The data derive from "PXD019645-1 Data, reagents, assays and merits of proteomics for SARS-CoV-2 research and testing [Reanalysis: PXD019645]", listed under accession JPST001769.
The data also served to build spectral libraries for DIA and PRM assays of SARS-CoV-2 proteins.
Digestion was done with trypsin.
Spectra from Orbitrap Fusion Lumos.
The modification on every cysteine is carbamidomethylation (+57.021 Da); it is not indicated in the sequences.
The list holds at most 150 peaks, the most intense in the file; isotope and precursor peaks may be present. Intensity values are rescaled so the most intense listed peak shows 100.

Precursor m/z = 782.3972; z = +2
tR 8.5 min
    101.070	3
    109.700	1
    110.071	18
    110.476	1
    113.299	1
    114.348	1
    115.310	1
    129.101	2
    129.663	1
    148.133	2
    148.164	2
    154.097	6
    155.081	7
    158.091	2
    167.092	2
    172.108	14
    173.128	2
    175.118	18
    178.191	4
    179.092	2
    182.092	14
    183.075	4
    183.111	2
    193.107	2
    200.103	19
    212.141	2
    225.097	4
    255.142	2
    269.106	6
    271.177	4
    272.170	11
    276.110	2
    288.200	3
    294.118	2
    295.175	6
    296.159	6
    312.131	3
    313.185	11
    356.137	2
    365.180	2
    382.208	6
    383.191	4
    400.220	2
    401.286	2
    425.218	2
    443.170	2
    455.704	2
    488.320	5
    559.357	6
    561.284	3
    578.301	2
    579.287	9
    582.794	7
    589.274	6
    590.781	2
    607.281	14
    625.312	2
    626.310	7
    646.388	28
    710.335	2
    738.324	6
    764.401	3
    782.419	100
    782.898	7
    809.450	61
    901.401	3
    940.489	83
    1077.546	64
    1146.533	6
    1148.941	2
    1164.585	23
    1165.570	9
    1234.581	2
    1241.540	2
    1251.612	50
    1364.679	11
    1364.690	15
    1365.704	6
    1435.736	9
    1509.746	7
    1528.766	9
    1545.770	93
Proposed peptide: QALSSHMYSASLLR (prob. 99%)
Modified residues: none
Elemental formula: C67H110N20O21S
Calculated monoisotopic mass: 1562.7875 Da
Intensity explained: 61%
Backbone bonds with an ion: 13 of 13
Precursor neutral mass: 1562.780 Da
Explained peaks: 940.489 y8, 1077.546 y9, 809.450 y7, 1251.612 y11, 646.388 y6, 1164.585 y10, 200.103 b2, 110.071 Imm-H, 175.118 y1, 1364.690 y12, 172.108 a2, 607.281 b6-NH3, 182.092 b2-H2O, 313.185 b3, 1435.736 y13, 582.794 y10++, 626.310 y11++, 1365.704 y12 13C, 559.357 y5, 295.175 b3-H2O, 269.106 int(HM), 296.159 b3-NH3, 382.208 b4-H2O, 738.324 b7-NH3, 488.320 y4, 225.097 int(SH), 183.075 b2-NH3, 271.177 y2-NH3, 383.191 b4-NH3, 312.131 int(SSH), 101.070 a1, 288.200 y2, 294.118 int(SSH-H2O), 1234.581 y11-NH3, 443.170 int(SSHM), 356.137 int(SHM), 400.220 b4, 401.286 y3, 158.091 y1-NH3